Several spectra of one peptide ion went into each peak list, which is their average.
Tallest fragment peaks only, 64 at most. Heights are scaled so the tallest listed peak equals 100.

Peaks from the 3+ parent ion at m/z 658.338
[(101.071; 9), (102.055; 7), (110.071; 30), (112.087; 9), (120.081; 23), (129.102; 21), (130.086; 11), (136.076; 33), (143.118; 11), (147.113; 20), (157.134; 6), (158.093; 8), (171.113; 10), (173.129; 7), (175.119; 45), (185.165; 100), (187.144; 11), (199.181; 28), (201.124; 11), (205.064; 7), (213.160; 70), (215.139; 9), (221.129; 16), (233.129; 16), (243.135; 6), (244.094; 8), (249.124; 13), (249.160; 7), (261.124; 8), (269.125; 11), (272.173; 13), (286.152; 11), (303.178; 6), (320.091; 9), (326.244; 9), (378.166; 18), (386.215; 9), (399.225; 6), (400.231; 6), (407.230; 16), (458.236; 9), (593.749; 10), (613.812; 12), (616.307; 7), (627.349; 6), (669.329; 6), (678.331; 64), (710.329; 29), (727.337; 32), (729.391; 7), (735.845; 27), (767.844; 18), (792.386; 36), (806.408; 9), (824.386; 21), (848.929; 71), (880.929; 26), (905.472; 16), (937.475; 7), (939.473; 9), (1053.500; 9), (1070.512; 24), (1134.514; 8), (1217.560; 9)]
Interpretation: VLLIDERPEEVTEM(+15.99)QR
Assignment confidence: 0.98
Mods: oxidation on M14
Elemental formula: C83H141N23O30S
Intensity explained: 56%
Protein's organism: Escherichia coli
Residues the ladder does not order: E6-R7, P8-M14
Ions assigned:
| m/z | ion |
|---|---|
| 101.071 | imm Q |
| 102.055 | imm E |
| 112.087 | imm R-NH3 |
| 158.093 | y1-NH3 |
| 175.119 | y1 |
| 185.165 | a2 |
| 213.160 | b2 |
| 286.152 | y2-NH3 |
| 303.178 | y2 |
| 326.244 | b3 |
| 386.215 | y3-CH4SO |
| 616.307 | y5-CH4SO |
| 678.331 | y11-CH4SO++ |
| 710.329 | y11++ |
| 735.845 | y12-CH4SO++ |
| 767.844 | y12++ |
| 792.386 | y13-CH4SO++ |
| 824.386 | y13++ |
| 848.929 | y14-CH4SO++ |
| 880.929 | y14++ |
| 905.472 | y15-CH4SO++ |
| 937.475 | y15++ |
| 1070.512 | y9-CH4SO |
| 1134.514 | y9 |

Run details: Biological source: Escherichia coli. Fragmentation was carried out by HCD.